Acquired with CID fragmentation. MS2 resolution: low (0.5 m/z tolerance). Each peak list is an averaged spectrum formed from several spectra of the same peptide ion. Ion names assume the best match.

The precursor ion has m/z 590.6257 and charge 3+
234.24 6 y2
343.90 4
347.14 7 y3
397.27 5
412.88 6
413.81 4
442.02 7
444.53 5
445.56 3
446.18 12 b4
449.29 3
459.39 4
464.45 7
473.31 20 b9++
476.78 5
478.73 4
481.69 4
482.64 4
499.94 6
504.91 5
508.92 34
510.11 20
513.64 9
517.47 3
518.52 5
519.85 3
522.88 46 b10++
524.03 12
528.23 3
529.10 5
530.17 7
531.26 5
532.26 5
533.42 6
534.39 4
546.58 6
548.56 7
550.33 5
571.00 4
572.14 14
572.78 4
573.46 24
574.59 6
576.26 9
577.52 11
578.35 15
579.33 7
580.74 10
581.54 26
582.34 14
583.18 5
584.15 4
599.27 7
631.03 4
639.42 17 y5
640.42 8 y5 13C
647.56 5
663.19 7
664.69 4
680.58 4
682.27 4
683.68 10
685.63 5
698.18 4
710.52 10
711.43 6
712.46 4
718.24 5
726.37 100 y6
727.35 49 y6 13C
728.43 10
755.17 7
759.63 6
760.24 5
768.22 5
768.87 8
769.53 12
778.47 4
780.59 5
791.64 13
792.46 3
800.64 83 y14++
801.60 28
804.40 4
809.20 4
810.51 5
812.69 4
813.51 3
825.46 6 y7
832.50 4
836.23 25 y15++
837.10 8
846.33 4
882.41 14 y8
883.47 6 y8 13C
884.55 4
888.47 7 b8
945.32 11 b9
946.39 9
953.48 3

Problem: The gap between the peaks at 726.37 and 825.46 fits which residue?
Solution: The spacing of 99.09 matches valine (V), whose residue mass is 99.07.

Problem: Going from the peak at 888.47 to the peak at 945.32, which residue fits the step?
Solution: Gap: 56.85 | Match: glycine (G) | Residue mass: 57.02

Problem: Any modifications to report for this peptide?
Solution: Yes. Modification list: oxidation on M3.

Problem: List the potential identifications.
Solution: VAM[Oxidation]KPSEEGVSEYLSK
Certainty: 99%

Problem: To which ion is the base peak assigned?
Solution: m/z 726.37 is identified as y6, representing the last 6 residues (SEYLSK), charge 1+.

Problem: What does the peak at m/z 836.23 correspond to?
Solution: Peak at m/z 836.23, assigned y15++: the last 15 residues (AMKPSEEGVSEYLSK), charge 2+.

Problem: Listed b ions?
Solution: b4, b8, b9 and b10.